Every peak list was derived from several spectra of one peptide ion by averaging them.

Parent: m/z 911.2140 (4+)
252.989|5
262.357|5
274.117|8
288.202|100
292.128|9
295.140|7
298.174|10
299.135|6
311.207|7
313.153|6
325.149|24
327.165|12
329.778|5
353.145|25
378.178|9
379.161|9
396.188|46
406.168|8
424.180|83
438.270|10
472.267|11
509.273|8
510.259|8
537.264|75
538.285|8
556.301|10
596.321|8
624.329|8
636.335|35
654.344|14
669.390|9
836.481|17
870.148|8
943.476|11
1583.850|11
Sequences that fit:
- E[Glu->pyro-Glu]SGPALVKPTQTLTLTCTFSGFSLSTAGM[Oxidation]SVGWIR (0.50)
- E[Glu->pyro-Glu]SGPALVKPTQTLTLTCTFSGFSLSTAGMSVGW[Oxidation]IR (0.10)
- something unlisted (0.40)
Same sequence; the site is what is uncertain.
Identified fragments for the first candidate: 288.202: y2 | 353.145: b4 | 424.180: b5 | 537.264: b6 | 636.335: b7 | 596.321: b12(2+) | 406.168: b5-H2O | 325.149: a4 | 396.188: a5 | 509.273: a6 | 274.117: internal FSG-H2O | 292.128: internal FSG | 313.153: internal SGPA | 327.165: internal PTQ | 379.161: internal SGFS

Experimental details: For these spectra the fragmentation method was HCD.